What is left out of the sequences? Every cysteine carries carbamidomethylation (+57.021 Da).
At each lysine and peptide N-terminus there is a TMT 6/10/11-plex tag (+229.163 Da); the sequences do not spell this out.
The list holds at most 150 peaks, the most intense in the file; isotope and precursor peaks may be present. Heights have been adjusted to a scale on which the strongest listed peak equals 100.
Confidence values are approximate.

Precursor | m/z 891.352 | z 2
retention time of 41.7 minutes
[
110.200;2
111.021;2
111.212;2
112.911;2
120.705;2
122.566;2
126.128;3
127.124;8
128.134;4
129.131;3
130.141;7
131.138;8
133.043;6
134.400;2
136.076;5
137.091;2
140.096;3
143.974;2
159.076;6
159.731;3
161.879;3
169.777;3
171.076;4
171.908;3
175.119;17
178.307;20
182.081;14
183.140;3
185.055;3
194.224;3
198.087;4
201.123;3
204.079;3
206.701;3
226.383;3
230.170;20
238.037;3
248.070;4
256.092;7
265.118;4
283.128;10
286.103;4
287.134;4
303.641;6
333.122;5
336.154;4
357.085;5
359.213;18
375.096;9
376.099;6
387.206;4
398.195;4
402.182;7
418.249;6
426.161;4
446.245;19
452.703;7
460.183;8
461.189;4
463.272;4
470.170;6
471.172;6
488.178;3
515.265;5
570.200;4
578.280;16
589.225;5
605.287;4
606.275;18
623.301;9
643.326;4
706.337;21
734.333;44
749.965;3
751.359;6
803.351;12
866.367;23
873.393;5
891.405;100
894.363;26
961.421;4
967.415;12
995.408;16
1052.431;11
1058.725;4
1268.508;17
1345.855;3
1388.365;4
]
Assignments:
mz,ion
126.128,tag reporter
127.124,tag reporter
128.134,tag reporter
129.131,tag reporter
130.141,tag reporter
131.138,tag reporter
133.043,C(cam) immonium
136.076,Y immonium
182.081,y1
230.170,tag ion
265.118,y2-H2O
283.128,y2
333.122,internal CAT
336.154,y3-H2O
359.213,b1
418.249,a2
446.245,b2
578.280,a3
606.275,b3
706.337,a4
734.333,b4
866.367,a5
894.363,b5
967.415,a6
995.408,b6
1052.431,b7
1268.508,b9
Match: ESCQCTGTDCATY
Assignment confidence: near certain, 99%
Alternative assignments: -
Modifications: only the fixed ones; Elemental formula: C66[13C]4H109N18[15N]O29S3; Cleavages seen: 10 of 12; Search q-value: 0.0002; From protein: Tetraspanin-8 (Tspan8, Q8R3G9); Residues: 170-182

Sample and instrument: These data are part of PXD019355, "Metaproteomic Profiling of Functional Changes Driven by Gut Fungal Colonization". Species of origin: Mus musculus. The proteins underwent trypsin digestion. The spectra come from Orbitrap Fusion Lumos, and fragmentation was by HCD.